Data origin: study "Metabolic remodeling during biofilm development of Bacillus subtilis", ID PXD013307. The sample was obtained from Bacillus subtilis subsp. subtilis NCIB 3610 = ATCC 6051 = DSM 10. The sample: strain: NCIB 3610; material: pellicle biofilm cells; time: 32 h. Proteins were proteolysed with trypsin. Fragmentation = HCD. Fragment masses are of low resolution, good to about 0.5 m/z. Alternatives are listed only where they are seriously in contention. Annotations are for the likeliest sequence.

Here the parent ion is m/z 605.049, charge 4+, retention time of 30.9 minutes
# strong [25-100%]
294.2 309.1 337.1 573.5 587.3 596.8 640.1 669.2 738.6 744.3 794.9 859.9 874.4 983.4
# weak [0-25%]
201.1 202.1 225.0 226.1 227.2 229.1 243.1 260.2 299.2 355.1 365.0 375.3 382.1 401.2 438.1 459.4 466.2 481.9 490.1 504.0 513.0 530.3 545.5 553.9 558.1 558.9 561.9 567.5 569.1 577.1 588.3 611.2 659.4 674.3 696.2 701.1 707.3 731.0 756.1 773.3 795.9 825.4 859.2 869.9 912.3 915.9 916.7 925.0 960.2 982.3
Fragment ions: {"294.2": "y2", "299.2": "b3", "365.0": "y3", "466.2": "y4", "587.3": "b6", "588.3": "b6 isotope", "674.3": "y11++", "696.2": "y6", "731.0": "y12++", "794.9": "y13++", "825.4": "y7", "915.9": "y15++"}
Assignment: GIQNSSIEQIRNDHETETAFK [99%]
Molecular formula: C101H161N31O38
Calculated monoisotopic mass: 2416.1619 Da
Cleavages seen: 10 of 20
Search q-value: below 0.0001
Organism: Bacillus subtilis
Measured neutral mass: 2416.167 Da
Order not shown by the fragments: G1-Q3, N4-S6, I7-E8, R11-H14, T16-E17, F20-K21